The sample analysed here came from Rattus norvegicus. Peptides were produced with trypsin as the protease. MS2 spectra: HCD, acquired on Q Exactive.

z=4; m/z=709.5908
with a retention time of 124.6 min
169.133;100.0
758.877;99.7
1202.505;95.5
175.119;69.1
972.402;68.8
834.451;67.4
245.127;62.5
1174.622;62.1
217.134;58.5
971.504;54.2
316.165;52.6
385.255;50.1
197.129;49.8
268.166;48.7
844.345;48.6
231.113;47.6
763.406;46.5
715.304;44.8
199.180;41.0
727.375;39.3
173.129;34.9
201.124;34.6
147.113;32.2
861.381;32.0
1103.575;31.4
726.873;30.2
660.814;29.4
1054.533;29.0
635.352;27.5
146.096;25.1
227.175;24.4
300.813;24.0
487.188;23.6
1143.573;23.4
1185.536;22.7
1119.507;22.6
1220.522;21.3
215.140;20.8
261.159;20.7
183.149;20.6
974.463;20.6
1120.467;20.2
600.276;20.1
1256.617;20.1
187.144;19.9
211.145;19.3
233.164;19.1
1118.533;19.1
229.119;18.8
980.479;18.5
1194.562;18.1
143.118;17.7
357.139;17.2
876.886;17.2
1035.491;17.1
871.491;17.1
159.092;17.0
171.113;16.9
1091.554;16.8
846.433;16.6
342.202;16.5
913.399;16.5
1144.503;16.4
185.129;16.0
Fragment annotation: 175.119: y1; 268.166: int. PVA; 385.255: y3; 487.188: b4; 600.276: b5; 635.352: y5; 660.814: y11^2+; 715.304: b6; 726.873: y13-64^2+; 727.375: y13-64^2+ isotope; 758.877: y13^2+; 763.406: y6; 834.451: y7; 844.345: b7; 971.504: y8; 972.402: b8; 1118.533: y19^2+; 1144.503: b20^2+; 1202.505: b10-18; 1220.522: b10; 1256.617: y11-64
Sequence: DSFHLDEQFTVPVAM[+15.9949]MHAQSYPLR - weak; or DSFHLDEQFTVPVAMM[+15.9949]HAQSYPLR - weak
Source protein: Serpin family F member 2 (Serpinf2, A0A8I6AQI7); Position in protein: 323-346; Species: Rattus norvegicus; Precursor neutral mass: 2834.334 Da